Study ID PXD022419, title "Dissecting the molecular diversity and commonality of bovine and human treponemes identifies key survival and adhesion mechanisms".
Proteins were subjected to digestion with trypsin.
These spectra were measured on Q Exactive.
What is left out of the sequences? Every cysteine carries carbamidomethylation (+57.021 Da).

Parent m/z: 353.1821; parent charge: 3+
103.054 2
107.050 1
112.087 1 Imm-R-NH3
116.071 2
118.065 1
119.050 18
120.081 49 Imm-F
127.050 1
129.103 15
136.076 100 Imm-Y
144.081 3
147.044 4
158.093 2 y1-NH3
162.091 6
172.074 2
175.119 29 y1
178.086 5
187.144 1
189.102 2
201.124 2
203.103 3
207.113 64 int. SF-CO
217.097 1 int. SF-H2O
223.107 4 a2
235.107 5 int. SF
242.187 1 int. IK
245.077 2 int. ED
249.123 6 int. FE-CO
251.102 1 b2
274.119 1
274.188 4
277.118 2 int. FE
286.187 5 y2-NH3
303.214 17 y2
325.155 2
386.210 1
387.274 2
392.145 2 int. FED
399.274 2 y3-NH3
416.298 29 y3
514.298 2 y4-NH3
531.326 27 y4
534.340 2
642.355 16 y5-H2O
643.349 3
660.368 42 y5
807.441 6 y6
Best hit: YSFEDIKR
Match confidence: 99%
Modified residues: none; Mass error: +0.4 ppm; Cleavages seen: 6 of 7; Neutral mass: 1056.524 Da; Order not shown by the fragments: Y1-S2